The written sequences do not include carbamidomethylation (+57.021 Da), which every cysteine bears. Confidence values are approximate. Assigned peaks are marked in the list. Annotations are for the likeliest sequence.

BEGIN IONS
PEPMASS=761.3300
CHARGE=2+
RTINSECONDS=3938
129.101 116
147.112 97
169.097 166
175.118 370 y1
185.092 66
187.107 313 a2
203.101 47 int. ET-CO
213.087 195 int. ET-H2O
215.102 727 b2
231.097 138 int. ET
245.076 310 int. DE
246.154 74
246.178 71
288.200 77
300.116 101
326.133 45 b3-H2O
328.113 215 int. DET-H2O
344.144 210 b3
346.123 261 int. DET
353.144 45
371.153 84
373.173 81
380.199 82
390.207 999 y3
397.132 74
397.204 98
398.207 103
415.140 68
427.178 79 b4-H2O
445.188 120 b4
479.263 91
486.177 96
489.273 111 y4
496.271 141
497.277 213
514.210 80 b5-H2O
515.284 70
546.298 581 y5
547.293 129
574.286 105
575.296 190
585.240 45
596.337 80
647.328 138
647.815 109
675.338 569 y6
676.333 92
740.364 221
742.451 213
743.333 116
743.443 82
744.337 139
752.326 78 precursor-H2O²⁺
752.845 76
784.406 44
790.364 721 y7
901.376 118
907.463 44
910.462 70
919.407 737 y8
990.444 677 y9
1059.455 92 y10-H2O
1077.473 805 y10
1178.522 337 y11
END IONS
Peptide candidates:
#1 VDETSAEDEGVSQR (prob. 90%)
Formula: C59H96N18O29; Bond coverage: 11 of 13; Protein: Chloride intracellular channel protein 1 (CLIC1, O00299); Location: 152-165; Organism: Homo sapiens; Neutral mass: 1520.645 Da; Stretches of unproven order: V1-D2, S12-Q13

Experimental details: Derived from Homo sapiens. The sample: material: glioblastoma cell line cells. Fragmentation method: HCD.